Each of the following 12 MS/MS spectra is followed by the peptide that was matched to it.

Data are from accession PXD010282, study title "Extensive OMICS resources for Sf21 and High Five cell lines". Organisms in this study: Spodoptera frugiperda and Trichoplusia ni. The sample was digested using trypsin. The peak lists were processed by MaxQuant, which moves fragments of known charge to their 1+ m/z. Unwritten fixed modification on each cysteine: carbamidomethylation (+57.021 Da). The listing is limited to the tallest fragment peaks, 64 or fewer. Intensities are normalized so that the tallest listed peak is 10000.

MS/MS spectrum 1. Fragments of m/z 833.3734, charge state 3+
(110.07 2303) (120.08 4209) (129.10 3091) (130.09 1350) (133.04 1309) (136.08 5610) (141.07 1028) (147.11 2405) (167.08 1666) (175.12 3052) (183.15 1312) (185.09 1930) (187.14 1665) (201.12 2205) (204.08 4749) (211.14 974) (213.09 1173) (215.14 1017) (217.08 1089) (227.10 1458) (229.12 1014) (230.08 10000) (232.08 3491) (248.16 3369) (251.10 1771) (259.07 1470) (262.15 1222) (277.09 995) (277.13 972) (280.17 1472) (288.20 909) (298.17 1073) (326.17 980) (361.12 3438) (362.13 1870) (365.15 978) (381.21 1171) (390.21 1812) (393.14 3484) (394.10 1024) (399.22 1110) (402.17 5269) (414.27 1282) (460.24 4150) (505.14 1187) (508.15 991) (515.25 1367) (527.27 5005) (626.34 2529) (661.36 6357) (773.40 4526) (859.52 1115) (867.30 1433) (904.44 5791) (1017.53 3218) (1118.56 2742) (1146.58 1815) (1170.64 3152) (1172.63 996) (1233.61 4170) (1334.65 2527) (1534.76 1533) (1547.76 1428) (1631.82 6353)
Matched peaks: 175.12 = y1; 262.15 = y2; 390.21 = y3; 527.27 = y4; 626.34 = y5; 773.40 = y6; 904.44 = y7; 1017.53 = y8; 1146.58 = y9; 1233.61 = y10; 1334.65 = y11; 1534.76 = y13; 1631.82 = y14; 232.08 = b2; 361.12 = b3; 508.15 = b4; 867.30 = b7; 133.04 = a1; 204.08 = a2; 167.08 = internal-PS-H2O; 183.15 = internal-LP-CO; 185.09 = internal-PS; 187.14 = internal-LT-CO; 201.12 = internal-SL; 211.14 = internal-LP; 215.14 = internal-LT; 217.08 = internal-SE; 229.12 = internal-DL; 259.07 = internal-EM(ox)-H2O; 277.09 = internal-EM(ox); 280.17 = internal-LPS-H2O; 298.17 = internal-LPS; 326.17 = internal-DLP; 399.22 = internal-PSLT; 110.07 = imm. H; 120.08 = imm. F
Interpretation: CAEM(ox)MDLPSLTSELMFVHQSR
Chance of being right: 85%
Also possible: CAEMM(ox)DLPSLTSELMFVHQSR - 15%
Modifications: oxidation on M4
Chemical formula: C104H168N28O35S4
Protein match: Peroxisomal membrane protein PEX14 (LOC118269224, A0A2H1VVV1)
Observed mass: 2497.098 Da
Stretches of unproven order: C1-A2, M5-L7, S9-L10

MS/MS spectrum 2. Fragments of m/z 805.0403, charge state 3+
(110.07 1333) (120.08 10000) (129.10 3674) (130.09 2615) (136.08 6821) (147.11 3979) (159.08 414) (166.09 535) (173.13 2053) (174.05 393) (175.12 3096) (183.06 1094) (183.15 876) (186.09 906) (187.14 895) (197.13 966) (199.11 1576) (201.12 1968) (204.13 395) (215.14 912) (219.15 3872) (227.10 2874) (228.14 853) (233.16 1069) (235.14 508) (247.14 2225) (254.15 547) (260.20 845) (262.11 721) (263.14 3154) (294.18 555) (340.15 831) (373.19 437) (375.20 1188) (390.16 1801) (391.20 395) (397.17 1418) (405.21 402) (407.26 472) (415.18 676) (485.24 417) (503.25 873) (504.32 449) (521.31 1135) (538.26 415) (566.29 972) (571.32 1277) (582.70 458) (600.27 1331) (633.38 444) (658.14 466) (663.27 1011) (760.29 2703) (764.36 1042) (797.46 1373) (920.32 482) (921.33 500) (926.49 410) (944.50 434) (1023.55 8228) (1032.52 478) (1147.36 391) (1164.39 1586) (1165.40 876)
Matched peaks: 147.11 = y1; 260.20 = y2; 407.26 = y3; 204.13 = y3^2; 521.31 = y4; 797.46 = y6; 926.49 = y7; 1023.55 = y8; 247.14 = b2; 760.29 = b6; 920.32 = b7; 1164.39 = b9; 129.10 = y1-H2O; 130.09 = y1-NH3; 1147.36 = b9-NH3; 219.15 = a2; 199.11 = internal-PE-CO; 227.10 = internal-PE; 228.14 = internal-LN; 375.20 = internal-LNF; 390.16 = internal-PEY; 391.20 = internal-YLN; 503.25 = internal-IPEY; 538.26 = internal-YLNF; 764.36 = internal-PEYLNF; 120.08 = imm. F; 136.08 = imm. Y
Interpretation: VFIM(ox)DNCEDLIPEYLNFIK plus an aluminium ion in place of three protons (+23.958 Da), site not determined
Chance of being right: 90%
Also possible: nothing close
Observed mass: 2412.099 Da

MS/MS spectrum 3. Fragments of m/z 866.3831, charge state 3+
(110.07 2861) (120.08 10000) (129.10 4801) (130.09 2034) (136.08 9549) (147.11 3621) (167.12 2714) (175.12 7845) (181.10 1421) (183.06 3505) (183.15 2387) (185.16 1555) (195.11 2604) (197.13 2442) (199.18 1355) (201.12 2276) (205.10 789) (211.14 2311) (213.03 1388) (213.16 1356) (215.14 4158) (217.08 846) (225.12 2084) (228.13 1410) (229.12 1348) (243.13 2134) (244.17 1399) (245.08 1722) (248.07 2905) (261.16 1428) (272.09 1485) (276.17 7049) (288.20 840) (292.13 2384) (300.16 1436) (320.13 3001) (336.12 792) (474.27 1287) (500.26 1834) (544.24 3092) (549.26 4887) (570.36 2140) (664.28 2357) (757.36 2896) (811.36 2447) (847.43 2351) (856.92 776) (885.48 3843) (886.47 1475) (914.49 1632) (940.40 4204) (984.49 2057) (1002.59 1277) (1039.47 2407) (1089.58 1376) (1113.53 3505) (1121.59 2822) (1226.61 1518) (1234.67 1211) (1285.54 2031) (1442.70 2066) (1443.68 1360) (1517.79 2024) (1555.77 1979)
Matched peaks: 175.12 = y1; 276.17 = y2; 500.26 = y4; 757.36 = y6; 984.49 = y8; 1113.53 = y9; 1226.61 = y10; 1442.70 = y12; 1555.77 = y13; 248.07 = b2; 336.12 = internal-DYG; 110.07 = imm. H; 136.08 = imm. Y
Interpretation: SCDETDYGILSEIENIQEHSTR isolated at M+1
Chance of being right: 90%
Also possible: nothing close
Modifications: only the fixed ones
Chemical formula: C106H166N30O44S
Observed mass: 2596.127 Da (M+1 peak)
Stretches of unproven order: S1-C2, D3-I9, S11-E12, N15-I16, Q17-E18, H19-S20

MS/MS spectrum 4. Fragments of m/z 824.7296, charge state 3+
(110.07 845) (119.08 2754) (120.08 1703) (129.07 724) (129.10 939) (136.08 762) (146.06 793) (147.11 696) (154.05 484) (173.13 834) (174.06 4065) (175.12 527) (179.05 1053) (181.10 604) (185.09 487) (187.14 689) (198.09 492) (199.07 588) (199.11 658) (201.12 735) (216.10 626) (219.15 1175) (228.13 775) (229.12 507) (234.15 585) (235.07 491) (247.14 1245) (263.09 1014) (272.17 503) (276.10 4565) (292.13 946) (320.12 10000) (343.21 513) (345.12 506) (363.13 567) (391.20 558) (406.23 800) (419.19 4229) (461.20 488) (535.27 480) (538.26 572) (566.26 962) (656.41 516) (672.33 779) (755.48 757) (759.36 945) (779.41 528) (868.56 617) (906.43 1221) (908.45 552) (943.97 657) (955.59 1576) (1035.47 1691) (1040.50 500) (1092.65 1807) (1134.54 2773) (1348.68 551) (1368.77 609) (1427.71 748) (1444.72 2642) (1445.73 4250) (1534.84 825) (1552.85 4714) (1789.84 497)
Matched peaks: 147.11 = y1; 234.15 = y2; 406.23 = y4; 535.27 = y5; 672.33 = y6; 759.36 = y7; 906.43 = y8; 1035.47 = y9; 1134.54 = y10; 1348.68 = y12; 1445.73 = y13; 320.12 = b2; 419.19 = b3; 566.26 = b4; 129.10 = y1-H2O; 1427.71 = y13-H2O; 1789.84 = y16-H2O; 292.13 = a2; 391.20 = a3; 538.26 = a4; 181.10 = internal-PT-H2O; 198.09 = internal-QS-H2O; 199.11 = internal-PT; 201.12 = internal-VE-CO; 216.10 = internal-QS; 219.15 = internal-VF-CO; 228.13 = internal-VQ; 229.12 = internal-VE; 235.07 = internal-SM(ox); 247.14 = internal-VF; 345.12 = internal-QSM(ox)-H2O; 363.13 = internal-QSM(ox); 110.07 = imm. H; 120.08 = imm. F
Interpretation: TW(diox)VFVQSM(ox)PTIVEFSHETASK
Chance of being right: 90%
Also possible: nothing close
Modifications: dioxidation on W2 and oxidation on M8
Chemical formula: C111H166N26O36S
Observed mass: 2471.167 Da
Stretches of unproven order: T1-W2, V5-M8, T10-I11, T18-A19

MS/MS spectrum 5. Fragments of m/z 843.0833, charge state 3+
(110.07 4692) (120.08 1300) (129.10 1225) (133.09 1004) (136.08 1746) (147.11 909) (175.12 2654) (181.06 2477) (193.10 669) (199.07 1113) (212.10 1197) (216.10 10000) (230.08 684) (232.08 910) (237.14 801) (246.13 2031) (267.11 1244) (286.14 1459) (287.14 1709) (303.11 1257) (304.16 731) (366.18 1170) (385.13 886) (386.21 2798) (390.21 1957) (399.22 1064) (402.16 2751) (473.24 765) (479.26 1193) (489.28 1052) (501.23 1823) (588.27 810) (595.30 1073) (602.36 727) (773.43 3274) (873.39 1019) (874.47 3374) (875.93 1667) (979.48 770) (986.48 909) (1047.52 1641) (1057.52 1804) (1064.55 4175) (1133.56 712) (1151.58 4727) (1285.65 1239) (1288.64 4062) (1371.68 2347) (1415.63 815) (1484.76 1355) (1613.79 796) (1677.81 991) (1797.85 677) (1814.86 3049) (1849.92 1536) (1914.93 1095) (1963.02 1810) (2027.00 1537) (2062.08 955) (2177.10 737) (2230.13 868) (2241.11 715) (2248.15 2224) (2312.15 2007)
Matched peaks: 175.12 = y1; 390.21 = y3; 489.28 = y4; 602.36 = y5; 773.43 = y7; 874.47 = y8; 1064.55 = y9; 1151.58 = y10; 1288.64 = y11; 1677.81 = y14; 1814.86 = y15; 2027.00 = y17; 2241.11 = y19; 2312.15 = y20; 216.10 = b2; 287.14 = b3; 402.16 = b4; 501.23 = b5; 979.48 = b9; 1047.52 = y9-NH3; 1133.56 = y10-H2O; 1371.68 = y12-CH4SO; 1484.76 = y13-CH4SO; 1797.85 = y15-NH3; 1849.92 = y16-CH4SO; 1963.02 = y17-CH4SO; 2062.08 = y18-CH4SO; 2177.10 = y19-CH4SO; 2248.15 = y20-CH4SO; 199.07 = b2-NH3; 385.13 = b4-NH3; 473.24 = a5; 237.14 = internal-VH; 267.11 = internal-HE; 286.14 = internal-ADV; 366.18 = internal-VHE; 399.22 = internal-ADVI; 479.26 = internal-IVHE; 110.07 = imm. H
Interpretation: SQADVIVHEIM(ox)HSW(kyn)TGNLVTNR
Chance of being right: 90%
Also possible: nothing close
Modifications: oxidation on M11 and oxidation to kynurenine on W14
Chemical formula: C107H171N33O36S
Protein match: Leukotriene A-4 hydrolase isoform X1 (LOC118266432, A0A9R0EHW0)
Observed mass: 2526.228 Da
Stretches of unproven order: S1-Q2, I6-V7, I10-M11, G16-N17, T20-N21

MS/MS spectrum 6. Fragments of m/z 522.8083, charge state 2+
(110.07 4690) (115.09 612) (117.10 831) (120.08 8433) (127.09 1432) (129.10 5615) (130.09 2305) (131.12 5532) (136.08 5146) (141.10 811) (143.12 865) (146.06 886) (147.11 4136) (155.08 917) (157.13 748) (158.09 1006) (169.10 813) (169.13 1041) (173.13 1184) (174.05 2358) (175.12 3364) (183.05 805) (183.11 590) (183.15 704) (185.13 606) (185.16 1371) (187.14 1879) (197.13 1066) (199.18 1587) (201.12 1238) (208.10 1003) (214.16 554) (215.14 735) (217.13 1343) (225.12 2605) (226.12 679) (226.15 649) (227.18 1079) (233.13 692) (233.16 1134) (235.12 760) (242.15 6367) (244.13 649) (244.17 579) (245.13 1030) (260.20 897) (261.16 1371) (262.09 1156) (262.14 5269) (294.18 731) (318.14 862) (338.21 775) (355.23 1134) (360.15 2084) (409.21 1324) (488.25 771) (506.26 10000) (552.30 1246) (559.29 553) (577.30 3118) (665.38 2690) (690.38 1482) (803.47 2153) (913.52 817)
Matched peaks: 147.11 = y1; 262.14 = y2; 409.21 = y3; 506.26 = y4; 577.30 = y5; 690.38 = y6; 803.47 = y7; 242.15 = b2; 355.23 = b3; 129.10 = y1-H2O; 130.09 = y1-NH3; 244.13 = y2-H2O; 488.25 = y4-H2O; 559.29 = y5-H2O; 225.12 = b2-NH3; 338.21 = b3-NH3; 214.16 = a2; 141.10 = internal-AP-CO; 157.13 = internal-LA-CO; 169.10 = internal-AP; 185.13 = internal-LA; 199.18 = internal-LL-CO; 227.18 = internal-LL; 360.15 = internal-PFD; 120.08 = imm. F
Interpretation: LQLLAPFDK
Chance of being right: 95%
Also possible: IQLIAPDFK - 5%
Modifications: none
Chemical formula: C50H81N11O13
Protein match: Aconitate hydratase, mitochondrial (LOC118264042, A0A9R0CX38)
Observed mass: 1043.602 Da
Stretches of unproven order: L1-Q2

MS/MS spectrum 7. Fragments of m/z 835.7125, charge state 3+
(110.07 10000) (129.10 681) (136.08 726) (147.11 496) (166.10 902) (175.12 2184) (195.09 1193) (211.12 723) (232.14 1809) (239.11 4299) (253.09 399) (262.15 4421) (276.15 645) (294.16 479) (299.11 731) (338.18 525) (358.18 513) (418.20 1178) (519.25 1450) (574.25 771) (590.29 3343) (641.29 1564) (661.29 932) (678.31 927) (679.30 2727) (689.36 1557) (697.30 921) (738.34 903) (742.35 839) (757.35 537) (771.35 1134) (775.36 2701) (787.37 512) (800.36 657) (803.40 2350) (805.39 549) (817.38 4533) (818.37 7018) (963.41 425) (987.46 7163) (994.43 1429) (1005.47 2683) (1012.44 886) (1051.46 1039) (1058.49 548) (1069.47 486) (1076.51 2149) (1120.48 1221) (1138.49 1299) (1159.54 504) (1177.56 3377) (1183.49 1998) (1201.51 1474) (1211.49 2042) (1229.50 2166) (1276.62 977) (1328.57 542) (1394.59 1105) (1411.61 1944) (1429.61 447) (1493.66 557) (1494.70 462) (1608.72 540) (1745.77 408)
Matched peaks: 175.12 = y1; 232.14 = y2; 418.20 = y4; 519.25 = y5; 590.29 = y6; 689.36 = y7; 803.40 = y8; 1005.47 = y9; 1076.51 = y10; 1177.56 = y11; 1276.62 = y12; 1608.72 = y15; 1745.77 = y16; 239.11 = b2; 338.18 = b3; 1012.44 = b9; 1069.47 = b10; 1229.50 = b11; 1328.57 = b12; 1429.61 = b13; 987.46 = y9-H2O; 1058.49 = y10-H2O; 1159.54 = y11-H2O; 738.34 = y14-H2O^2; 742.35 = b7-H2O; 994.43 = b9-H2O; 1051.46 = b10-H2O; 1211.49 = b11-H2O; 1411.61 = b13-H2O; 211.12 = a2; 1201.51 = a11; 253.09 = internal-HD; 110.07 = imm. H; 136.08 = imm. Y
Interpretation: HTVYTASHDGCVTAW(ox)NVATGEGR
Chance of being right: 90%
Also possible: nothing close
Modifications: oxidation on W15
Chemical formula: C105H157N33O37S
Observed mass: 2504.116 Da
Stretches of unproven order: H1-T2, Y4-S7, G20-E21

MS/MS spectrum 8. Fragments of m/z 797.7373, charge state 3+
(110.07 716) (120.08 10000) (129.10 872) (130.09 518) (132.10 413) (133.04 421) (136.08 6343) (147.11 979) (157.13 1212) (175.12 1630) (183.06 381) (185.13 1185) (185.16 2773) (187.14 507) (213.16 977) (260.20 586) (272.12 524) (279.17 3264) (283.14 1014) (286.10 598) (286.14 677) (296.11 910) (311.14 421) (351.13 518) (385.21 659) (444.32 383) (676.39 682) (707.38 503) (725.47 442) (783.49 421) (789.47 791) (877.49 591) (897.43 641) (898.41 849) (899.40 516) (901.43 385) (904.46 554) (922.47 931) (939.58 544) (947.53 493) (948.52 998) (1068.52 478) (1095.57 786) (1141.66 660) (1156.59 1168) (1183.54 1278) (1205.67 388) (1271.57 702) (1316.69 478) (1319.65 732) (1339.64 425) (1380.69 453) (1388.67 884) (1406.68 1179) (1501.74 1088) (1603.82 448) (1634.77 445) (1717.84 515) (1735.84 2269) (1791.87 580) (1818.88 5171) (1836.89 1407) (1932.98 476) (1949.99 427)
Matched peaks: 132.10 = y1; 279.17 = y2; 1068.52 = y18^2; 185.13 = b2; 707.38 = b7; 922.47 = b9; 1156.59 = b11; 1319.65 = b12; 1406.68 = b13; 1735.84 = b16; 1836.89 = b17; 904.46 = b9-H2O; 1388.67 = b13-H2O; 1501.74 = b14-H2O; 1717.84 = b16-H2O; 1818.88 = b17-H2O; 157.13 = a2; 283.14 = internal-YF-CO; 311.14 = internal-YF; 110.07 = imm. H; 120.08 = imm. F; 136.08 = imm. Y
Interpretation: LAANSLHSQPHYSLTDTLYFL
Chance of being right: 99%
Also possible: nothing close
Modifications: none
Chemical formula: C110H163N27O33
Protein match: Piwi-like protein Siwi (LOC118265711, A0A2H1VJ96)
Observed mass: 2390.190 Da
Stretches of unproven order: L1-A2, N4-H7, S8-Q9, P10-H11, L14-D16, L18-Y19

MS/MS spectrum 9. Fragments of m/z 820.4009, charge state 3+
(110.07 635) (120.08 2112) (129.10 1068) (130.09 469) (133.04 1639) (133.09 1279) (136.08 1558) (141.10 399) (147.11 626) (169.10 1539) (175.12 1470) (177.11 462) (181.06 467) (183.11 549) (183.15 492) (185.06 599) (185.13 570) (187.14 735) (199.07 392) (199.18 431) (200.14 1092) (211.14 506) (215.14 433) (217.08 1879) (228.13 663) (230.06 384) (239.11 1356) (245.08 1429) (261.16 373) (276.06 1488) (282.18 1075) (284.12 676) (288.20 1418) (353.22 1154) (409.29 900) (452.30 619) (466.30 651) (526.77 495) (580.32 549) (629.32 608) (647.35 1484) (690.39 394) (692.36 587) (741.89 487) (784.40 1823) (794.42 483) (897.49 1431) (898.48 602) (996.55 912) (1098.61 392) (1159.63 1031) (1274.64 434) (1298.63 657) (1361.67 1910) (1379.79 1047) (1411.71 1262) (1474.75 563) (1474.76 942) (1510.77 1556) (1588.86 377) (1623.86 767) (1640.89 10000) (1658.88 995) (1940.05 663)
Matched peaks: 175.12 = y1; 288.20 = y2; 647.35 = y6; 784.40 = y7; 897.49 = y8; 996.55 = y9; 1159.63 = y10; 580.32 = y10^2; 1274.64 = y11; 1361.67 = y12; 1474.76 = y13; 794.42 = y14^2; 1658.88 = y15; 1940.05 = y18; 245.08 = b2; 629.32 = y11-NH3^2; 1640.89 = y15-H2O; 217.08 = a2; 141.10 = internal-PA-CO; 169.10 = internal-PA; 185.13 = internal-AL; 200.14 = internal-NL-CO; 228.13 = internal-NL; 276.06 = internal-CD; 282.18 = internal-PAL; 284.12 = internal-DPA; 353.22 = internal-PALA; 466.30 = internal-PALAL; 110.07 = imm. H; 133.04 = imm. C(cam); 136.08 = imm. Y
Interpretation: N(deam)ECDPALALLSDYVLHSSANLR
Chance of being right: 95%
Also possible: nothing close
Modifications: deamidation on N1
Chemical formula: C105H167N29O37S
Protein match: 26S proteasome non-ATPase regulatory subunit 2 (LOC118269022, A0A2H1VIA1)
Observed mass: 2458.181 Da
Stretches of unproven order: N1-E2, C3-D4, P5-L7, S17-N20

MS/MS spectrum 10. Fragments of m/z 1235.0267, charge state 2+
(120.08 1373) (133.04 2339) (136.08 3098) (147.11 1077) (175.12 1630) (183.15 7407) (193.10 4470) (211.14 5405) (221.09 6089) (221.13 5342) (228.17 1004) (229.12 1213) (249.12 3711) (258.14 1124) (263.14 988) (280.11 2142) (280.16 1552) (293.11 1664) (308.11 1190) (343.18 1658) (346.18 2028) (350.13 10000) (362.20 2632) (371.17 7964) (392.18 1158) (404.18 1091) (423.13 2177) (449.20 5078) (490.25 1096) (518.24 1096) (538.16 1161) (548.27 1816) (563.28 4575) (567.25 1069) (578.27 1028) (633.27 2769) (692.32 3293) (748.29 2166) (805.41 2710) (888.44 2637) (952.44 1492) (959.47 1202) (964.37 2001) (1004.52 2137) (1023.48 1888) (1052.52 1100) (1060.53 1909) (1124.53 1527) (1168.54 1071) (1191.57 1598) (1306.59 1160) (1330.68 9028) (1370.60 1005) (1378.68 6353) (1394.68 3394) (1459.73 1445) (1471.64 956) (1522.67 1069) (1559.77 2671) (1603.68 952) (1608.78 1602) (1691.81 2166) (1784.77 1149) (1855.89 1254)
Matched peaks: 147.11 = y1; 362.20 = y3; 563.28 = y5; 692.32 = y6; 805.41 = y7; 952.44 = y8; 1023.48 = y9; 1124.53 = y10; 1370.60 = y12; 1471.64 = y13; 249.12 = b2; 346.18 = b3; 258.14 = y2-NH3; 888.44 = y8-CH4SO; 959.47 = y9-CH4SO; 1060.53 = y10-CH4SO; 1191.57 = y11-CH4SO; 1306.59 = y12-CH4SO; 1522.67 = y14-CH4SO; 1784.77 = y16-CH4SO; 221.13 = a2; 371.17 = internal-PLC; 423.13 = internal-CFD; 518.24 = internal-FPLC; 538.16 = internal-CFDD; 633.27 = internal-PLCFD; 748.29 = internal-PLCFDD; 120.08 = imm. F; 133.04 = imm. C(cam)
Interpretation: TFPLCFDDTDMTAM(ox)LENSSQK isolated at M+2
Chance of being right: 99%
Also possible: nothing close
Modifications: oxidation on M14
Chemical formula: C103H159N25O39S3
Observed mass: 2468.039 Da (M+2 peak)
Stretches of unproven order: T1-F2, L4-D8, D10-M11, N17-S18, S19-Q20

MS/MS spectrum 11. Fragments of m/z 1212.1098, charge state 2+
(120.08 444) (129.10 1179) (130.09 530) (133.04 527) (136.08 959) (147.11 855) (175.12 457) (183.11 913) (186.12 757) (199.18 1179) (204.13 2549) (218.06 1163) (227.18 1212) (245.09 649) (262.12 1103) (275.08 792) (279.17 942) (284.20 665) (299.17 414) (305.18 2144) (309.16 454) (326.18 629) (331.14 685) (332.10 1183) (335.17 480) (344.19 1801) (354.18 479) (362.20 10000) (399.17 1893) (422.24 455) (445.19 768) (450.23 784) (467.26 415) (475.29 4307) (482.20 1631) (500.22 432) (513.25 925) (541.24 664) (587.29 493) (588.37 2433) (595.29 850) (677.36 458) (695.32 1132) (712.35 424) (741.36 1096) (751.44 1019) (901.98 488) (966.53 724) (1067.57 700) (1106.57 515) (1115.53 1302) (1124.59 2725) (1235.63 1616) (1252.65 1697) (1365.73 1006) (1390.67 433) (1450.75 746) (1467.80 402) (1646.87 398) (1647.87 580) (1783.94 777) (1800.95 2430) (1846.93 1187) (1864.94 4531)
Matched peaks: 147.11 = y1; 204.13 = y2; 305.18 = y3; 362.20 = y4; 475.29 = y5; 588.37 = y6; 751.44 = y7; 966.53 = y9; 1067.57 = y10; 1124.59 = y11; 1252.65 = y12; 1365.73 = y13; 1864.94 = y18; 227.18 = b2; 284.20 = b3; 712.35 = b7; 129.10 = y1-H2O; 130.09 = y1-NH3; 186.12 = y2-H2O; 344.19 = y4-H2O; 1235.63 = y12-NH3; 1646.87 = y16-CH4SO; 1800.95 = y18-CH4SO; 1846.93 = y18-H2O; 541.24 = b5-NH3; 695.32 = b7-NH3; 1106.57 = b11-CH4SO; 199.18 = a2; 218.06 = internal-GC; 245.09 = internal-PM(ox); 275.08 = internal-CN; 299.17 = internal-LQG; 331.14 = internal-LGC; 332.10 = internal-GCN; 399.17 = internal-PGPM(ox); 445.19 = internal-LGCN; 500.22 = internal-PGPM(ox)T; 587.29 = internal-PM(ox)TLQ; 133.04 = imm. C(cam); 136.08 = imm. Y; 1647.87 = y16-CH4SO 13C
Interpretation: ILGCNPGPM(ox)TLQGTNTYLIGTGK isolated at M+1
Chance of being right: 95%
Also possible: nothing close
Modifications: oxidation on M9
Chemical formula: C104H172N28O34S2
Observed mass: 2422.205 Da (M+1 peak)
Stretches of unproven order: C4-N5, P6-G7, P8-T10, N15-T16

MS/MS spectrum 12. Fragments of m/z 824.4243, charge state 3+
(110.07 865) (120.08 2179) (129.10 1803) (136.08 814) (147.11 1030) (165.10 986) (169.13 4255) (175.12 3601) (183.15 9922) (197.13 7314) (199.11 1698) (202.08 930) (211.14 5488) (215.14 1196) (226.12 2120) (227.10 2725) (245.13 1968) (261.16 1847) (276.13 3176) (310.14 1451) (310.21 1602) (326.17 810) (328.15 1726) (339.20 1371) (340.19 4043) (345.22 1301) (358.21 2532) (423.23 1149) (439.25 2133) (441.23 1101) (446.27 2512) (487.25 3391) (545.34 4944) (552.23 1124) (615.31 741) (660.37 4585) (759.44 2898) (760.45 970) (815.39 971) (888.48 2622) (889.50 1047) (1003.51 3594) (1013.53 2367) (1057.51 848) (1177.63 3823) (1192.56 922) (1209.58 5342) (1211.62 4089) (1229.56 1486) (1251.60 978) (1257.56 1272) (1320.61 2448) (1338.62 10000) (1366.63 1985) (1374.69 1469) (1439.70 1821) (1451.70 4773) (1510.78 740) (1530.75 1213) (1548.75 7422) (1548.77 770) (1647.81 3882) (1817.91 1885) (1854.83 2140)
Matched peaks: 147.11 = y1; 261.16 = y2; 487.25 = y4; 615.31 = y6; 815.39 = y8; 1057.51 = y10; 1251.60 = y12; 211.14 = b2; 340.19 = b3; 441.23 = b4; 129.10 = y1-H2O; 423.23 = b4-H2O; 183.15 = a2; 110.07 = imm. H
Interpretation: LPETITPQLINGHLEAEGAPENK
Chance of being right: 90%
Also possible: nothing close
Modifications: none
Chemical formula: C108H175N29O37
Observed mass: 2470.251 Da
Stretches of unproven order: L1-P2, I5-N11, G12-H13, L14-E15, A16-E17, G18-A19, P20-E21